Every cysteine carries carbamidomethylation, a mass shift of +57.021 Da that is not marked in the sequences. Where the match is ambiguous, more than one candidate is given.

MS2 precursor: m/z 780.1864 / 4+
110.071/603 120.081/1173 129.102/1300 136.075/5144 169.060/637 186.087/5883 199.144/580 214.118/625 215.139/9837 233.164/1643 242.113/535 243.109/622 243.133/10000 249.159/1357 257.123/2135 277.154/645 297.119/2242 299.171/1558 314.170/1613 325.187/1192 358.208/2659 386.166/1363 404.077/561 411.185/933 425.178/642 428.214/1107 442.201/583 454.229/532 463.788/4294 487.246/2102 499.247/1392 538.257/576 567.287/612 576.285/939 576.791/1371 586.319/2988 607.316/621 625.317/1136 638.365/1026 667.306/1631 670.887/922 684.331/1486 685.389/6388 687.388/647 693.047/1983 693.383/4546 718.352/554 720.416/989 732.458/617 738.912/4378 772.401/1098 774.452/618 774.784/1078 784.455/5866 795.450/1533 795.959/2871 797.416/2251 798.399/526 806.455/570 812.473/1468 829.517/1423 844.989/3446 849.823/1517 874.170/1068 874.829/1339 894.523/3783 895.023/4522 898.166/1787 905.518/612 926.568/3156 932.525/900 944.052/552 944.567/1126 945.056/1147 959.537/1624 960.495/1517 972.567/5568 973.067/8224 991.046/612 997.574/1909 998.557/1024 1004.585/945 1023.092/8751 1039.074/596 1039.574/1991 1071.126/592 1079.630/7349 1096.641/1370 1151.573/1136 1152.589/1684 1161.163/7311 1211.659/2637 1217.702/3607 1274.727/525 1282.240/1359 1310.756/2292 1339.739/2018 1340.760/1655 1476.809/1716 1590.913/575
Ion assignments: 243.133 [b2], 215.139 [a2], 1023.092 [y20++], 973.067 [y19++ iso1], 1079.630 [y21++], 1161.163 [y22++], 685.389 [y7], 186.087 [int AN], 784.455 [y8], 972.567 [y19++], 136.075 [imm(Y)], 895.023 [y17++ iso1], 738.912 [y14++], 894.523 [y17++], 1217.702 [y23++], 844.989 [y16++], 586.319 [y6], 795.959 [y15++ iso1], 358.208 [y4], 1211.659 [y12], 797.416 [b8], 257.123 [int ANA], 487.246 [y5], 1339.739 [y13], 997.574 [y10], 1476.809 [y14], 667.306 [b7-NH3], 314.170 [b3], 299.171 [int GQL], 795.450 [y15++], 684.331 [b7], 499.247 [b5], 1096.641 [y11], 386.166 [int EANA], 249.159 [int LY-CO], 129.102 [y1-H2O], 428.214 [b4], 774.784 [y22+++ iso1], 411.185 [b4-NH3], 277.154 [int LY], 214.118 [int VN], 243.109 [int NAG], 774.452 [y22+++], 110.071 [imm(H)], 1071.126 [y21-NH3++], 199.144 [int VV], 538.257 [b6-H2O], 944.052 [y18++]
Ranked matches:
* IEANAGQLYLTGVVVLHKDVNVVVVEGGPK: 99%
Chemical formula: C141H233N37O42; Error: -2.2 ppm; Cleavages seen: 23 of 29

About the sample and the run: Sample origin: Homo sapiens. Digestion of the proteins employed trypsin. MS2 fragmentation method: HCD.